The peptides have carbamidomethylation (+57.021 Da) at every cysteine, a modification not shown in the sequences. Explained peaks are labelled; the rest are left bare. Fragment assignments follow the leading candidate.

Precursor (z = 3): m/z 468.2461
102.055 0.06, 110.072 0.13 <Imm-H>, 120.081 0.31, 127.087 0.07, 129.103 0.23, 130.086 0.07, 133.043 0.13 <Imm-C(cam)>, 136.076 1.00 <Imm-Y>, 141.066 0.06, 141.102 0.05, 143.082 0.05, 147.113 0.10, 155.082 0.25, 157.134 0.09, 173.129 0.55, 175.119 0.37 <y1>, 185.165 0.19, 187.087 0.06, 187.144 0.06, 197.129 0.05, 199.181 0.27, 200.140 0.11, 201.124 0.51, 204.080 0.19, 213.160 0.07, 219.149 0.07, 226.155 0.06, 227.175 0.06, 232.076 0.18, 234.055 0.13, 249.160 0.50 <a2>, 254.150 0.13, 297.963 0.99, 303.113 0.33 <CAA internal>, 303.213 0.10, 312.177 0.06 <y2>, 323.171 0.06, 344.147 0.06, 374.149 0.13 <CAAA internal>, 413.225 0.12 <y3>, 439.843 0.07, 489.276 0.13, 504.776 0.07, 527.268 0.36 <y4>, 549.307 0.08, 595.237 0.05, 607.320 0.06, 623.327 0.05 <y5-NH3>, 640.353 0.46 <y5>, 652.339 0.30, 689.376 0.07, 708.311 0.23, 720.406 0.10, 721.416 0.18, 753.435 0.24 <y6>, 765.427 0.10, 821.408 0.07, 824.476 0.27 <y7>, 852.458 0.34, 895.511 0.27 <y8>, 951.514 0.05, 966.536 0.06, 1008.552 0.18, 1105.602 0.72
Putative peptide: YICAAAILNTHR, probability 99%
Theoretical neutral mass: 1401.7187 Da | Share of listed intensity explained: 35% | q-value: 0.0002 | Source protein: Eukaryotic translation initiation factor 3 subunit E (Tb11.01.3420, Q383C1) | Residues: 257-268 | Precursor neutral mass: 1401.716 Da | Order taken from the database: Y1-A4

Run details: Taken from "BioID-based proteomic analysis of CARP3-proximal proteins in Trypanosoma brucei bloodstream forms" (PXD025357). The analysed material came from Trypanosoma brucei. enzyme=trypsin. The mass spectrometer was Q Exactive. Multiply charged fragments may be listed at their singly charged m/z, since the data were charge-deconvoluted.